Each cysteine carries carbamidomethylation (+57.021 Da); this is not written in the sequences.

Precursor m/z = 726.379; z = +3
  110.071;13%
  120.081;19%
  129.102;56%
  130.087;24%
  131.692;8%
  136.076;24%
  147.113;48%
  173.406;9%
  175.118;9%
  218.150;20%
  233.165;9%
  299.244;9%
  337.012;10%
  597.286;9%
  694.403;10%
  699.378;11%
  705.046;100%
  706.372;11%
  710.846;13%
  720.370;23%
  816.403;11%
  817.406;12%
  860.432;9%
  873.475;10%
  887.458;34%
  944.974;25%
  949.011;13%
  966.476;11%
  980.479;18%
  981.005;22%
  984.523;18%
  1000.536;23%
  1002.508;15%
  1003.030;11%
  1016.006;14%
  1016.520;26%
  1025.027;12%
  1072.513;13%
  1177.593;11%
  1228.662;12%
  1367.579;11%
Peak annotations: 147.113 (y1), 218.150 (y2), 1177.593 (y10), 816.403 (y14(2+)), 887.458 (b7), 1000.536 (b8), 1228.662 (b10), 944.974 (b15(2+)), 980.479 (b16(2+)), 1016.006 (b17(2+)), 129.102 (y1-H2O), 130.087 (y1-NH3), 705.046 (parent-CH4SO(3+)), 720.370 (parent-H2O(3+)), 136.076 (imm Y)
Interpretation: YLRIPDEIIDM[Oxidation]VREEAAK
Confidence: 0.90
Alternatives: none found
Modifications: oxidation on M11
Molecular formula: C95H157N25O31S
Intensity explained: 58%
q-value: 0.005
Protein: U6 snRNA-associated Sm-like protein LSm4 (Lsm4, Q9QXA5)
Location: 68-85

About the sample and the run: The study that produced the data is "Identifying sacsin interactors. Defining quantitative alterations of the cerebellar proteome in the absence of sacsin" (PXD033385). Species in the dataset: Homo sapiens and Mus musculus. Sample conditions: strain: C57BL/6; material: cerebellum; genotype: Sacs knockout; extract: whole tissue lysate (8 M urea); method: Orbitrap Exploris 480. Digestion: trypsin. Note that fragmentation was by HCD.